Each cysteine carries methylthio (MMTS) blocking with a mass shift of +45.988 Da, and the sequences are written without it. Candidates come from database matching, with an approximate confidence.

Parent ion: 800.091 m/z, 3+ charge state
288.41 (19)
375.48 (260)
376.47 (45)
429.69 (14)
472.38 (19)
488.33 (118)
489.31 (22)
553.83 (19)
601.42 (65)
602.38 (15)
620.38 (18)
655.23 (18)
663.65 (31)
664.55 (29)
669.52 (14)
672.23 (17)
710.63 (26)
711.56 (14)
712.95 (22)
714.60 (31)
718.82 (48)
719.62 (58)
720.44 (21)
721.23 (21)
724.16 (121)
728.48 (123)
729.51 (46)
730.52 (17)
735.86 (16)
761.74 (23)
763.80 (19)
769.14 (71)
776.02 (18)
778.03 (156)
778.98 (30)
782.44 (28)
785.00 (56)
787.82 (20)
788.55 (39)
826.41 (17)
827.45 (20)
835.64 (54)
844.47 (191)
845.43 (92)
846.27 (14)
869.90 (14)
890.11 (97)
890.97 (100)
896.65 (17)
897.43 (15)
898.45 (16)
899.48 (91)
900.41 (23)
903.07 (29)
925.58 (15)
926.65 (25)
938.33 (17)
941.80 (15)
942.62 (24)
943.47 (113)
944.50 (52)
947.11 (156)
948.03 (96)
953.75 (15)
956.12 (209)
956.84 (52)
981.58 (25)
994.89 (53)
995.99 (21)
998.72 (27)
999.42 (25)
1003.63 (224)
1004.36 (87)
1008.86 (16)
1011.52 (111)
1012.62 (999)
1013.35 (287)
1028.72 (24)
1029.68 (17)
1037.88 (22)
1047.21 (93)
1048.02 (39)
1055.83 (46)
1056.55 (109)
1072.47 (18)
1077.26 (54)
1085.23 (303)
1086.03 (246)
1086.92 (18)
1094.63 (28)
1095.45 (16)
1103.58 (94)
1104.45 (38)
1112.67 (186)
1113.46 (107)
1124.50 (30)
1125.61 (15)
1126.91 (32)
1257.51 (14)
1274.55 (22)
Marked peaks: y4 at 488.33, y4 isotope at 489.31, y5 at 601.42, y5 isotope at 602.38, b13++ at 728.48, b14++ at 778.03, b15++ at 835.64, y7 at 844.47, y7 isotope at 845.43, b16++ at 899.48, y8 at 943.47, y8 isotope at 944.50, b17-H2O++ at 947.11, b17++ at 956.12, b18-H2O++ at 1003.63, b9 at 1011.52, b18++ at 1012.62, y18++ at 1028.72, b19-H2O++ at 1047.21, y19++ at 1085.23, b20-H2O++ at 1103.58, b20++ at 1112.67
Possible identities:
  TQIPHAYSIIDSEVDQILSIR, probability 0.99
Modifications: none
Chemical formula: C106H172N28O35
Monoisotopic mass: 2397.2540 Da
Backbone bonds with an ion: 10 of 20
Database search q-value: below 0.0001

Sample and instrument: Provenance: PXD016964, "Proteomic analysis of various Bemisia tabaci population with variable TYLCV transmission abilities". The sample was sourced from Bemisia tabaci. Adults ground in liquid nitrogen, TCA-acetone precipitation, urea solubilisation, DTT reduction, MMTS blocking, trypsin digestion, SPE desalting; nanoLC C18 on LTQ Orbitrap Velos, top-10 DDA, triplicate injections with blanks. Experimental condition: material: whole adult insects; medium: cotton seedlings. Peptides were produced with trypsin as the protease. MS/MS acquired on LTQ Orbitrap Velos. Low-resolution MS/MS; allow 0.5 m/z on fragment masses.